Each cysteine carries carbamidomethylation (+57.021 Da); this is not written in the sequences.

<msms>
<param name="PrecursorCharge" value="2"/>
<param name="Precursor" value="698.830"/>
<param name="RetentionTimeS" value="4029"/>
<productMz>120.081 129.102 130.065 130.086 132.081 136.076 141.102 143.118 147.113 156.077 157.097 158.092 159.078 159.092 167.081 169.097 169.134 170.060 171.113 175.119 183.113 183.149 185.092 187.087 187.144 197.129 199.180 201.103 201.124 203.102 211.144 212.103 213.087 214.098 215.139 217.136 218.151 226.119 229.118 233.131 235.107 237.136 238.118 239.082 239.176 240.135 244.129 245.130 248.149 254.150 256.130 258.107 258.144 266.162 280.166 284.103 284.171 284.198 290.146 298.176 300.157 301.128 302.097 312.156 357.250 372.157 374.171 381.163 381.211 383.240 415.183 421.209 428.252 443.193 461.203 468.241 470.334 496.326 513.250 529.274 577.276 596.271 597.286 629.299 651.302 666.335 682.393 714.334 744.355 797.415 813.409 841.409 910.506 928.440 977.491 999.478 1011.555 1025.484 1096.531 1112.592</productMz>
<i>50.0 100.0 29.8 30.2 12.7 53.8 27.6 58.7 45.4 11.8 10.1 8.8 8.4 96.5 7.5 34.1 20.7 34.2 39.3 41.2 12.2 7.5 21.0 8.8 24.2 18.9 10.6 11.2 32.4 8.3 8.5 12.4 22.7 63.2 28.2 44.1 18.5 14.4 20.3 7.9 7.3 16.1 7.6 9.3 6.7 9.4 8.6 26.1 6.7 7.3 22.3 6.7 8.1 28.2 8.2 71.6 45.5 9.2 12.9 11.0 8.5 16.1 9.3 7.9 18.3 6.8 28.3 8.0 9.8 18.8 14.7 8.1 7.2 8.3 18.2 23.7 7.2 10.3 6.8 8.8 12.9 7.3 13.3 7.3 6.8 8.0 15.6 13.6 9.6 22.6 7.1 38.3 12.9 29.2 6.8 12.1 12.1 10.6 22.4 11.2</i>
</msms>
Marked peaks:
120.081: Imm-F
129.102: y1-H2O
130.086: y1-NH3
136.076: Imm-Y
147.113: y1
159.092: Imm-W
201.124: y2-NH3
218.151: y2
238.118: int. PAS-H2O
256.130: int. PAS
284.103: b2-NH3
301.128: b2
374.171: int. PFE
381.211: y3
421.209: y7²⁺
461.203: int. SPFE
468.241: y4
597.286: y5
744.355: y6
841.409: y7
928.440: y8
999.478: y9
1096.531: y10
Peptide candidates:
  WNPASPFESYAK - 99%
Modified residues: none | Explained intensity: 38% | Backbone bonds with an ion: 10 of 11 | Organism: Treponema denticola | Order not fixed by the main ion series: W1-N2

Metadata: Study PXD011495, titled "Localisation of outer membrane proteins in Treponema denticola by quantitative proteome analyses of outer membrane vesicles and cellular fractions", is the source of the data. The biological material was derived from Treponema denticola ATCC 35405. Recorded for this sample: strain: ATCC 35405. For digestion, trypsin was used. Acquired on Q Exactive.